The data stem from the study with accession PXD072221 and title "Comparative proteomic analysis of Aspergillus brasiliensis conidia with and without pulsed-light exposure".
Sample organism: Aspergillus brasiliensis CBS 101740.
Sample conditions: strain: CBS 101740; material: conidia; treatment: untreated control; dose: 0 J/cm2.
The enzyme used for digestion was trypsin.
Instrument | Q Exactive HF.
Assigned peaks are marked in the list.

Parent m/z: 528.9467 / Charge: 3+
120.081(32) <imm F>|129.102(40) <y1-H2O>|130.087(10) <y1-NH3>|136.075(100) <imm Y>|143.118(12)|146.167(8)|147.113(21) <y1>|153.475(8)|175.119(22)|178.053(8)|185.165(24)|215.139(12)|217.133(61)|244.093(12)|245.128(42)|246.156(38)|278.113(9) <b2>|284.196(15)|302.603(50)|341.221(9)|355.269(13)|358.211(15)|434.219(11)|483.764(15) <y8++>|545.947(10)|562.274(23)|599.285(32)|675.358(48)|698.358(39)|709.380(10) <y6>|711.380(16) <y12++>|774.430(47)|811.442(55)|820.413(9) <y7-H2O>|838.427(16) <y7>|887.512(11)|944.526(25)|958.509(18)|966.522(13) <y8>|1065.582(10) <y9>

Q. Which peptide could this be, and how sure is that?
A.
1. YNEIVKETSNFIK (99%)
Another precursor seems to contribute: IGIVIQC(+57.02)VR/2 at m/z 529.31, with 175.12 [y1]; 284.20 [b3]; 434.22 [y3]; 562.27 [y4]; 675.36 [y5]; 774.43 [y6]; 887.51 [y7]; 944.53 [y8]